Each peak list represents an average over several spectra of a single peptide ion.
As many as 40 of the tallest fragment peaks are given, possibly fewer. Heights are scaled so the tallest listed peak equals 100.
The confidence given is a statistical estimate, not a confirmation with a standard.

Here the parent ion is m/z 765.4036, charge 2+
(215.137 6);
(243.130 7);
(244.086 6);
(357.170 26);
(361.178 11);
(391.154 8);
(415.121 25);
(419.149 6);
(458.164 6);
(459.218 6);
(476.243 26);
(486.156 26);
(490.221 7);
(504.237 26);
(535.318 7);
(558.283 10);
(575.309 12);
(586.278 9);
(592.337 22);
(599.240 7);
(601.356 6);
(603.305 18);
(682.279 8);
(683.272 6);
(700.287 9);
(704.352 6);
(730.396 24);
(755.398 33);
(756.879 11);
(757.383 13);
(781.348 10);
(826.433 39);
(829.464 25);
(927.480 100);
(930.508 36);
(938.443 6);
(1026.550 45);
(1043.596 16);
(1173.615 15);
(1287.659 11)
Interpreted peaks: 535.32 y4, 592.34 y5, 755.40 y6, 826.43 y7, 927.48 y8, 1026.55 y9, 1173.62 y10, 1287.66 y11, 243.13 b2, 357.17 b3, 504.24 b4, 603.31 b5, 704.35 b6, 938.44 b8, 575.31 y5-NH3, 586.28 b5-NH3, 757.38 b7-H2O, 215.14 a2, 476.24 a4, 756.88 precursor-NH3 2+, 244.09 internal EN, 361.18 internal NFV, 391.15 internal ENF, 490.22 internal ENFV
Best match: LENFVTAYGQFLK (confidence 0.99)
PTMs: none; Molecular formula: C73H108N16O20; Calculated monoisotopic mass: 1528.7926 Da; Share of listed intensity explained: 67%; Order not shown by the fragments: L1-E2, Q10-K13

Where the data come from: Taxonomy: Zea mays. Peptides were fragmented with CID.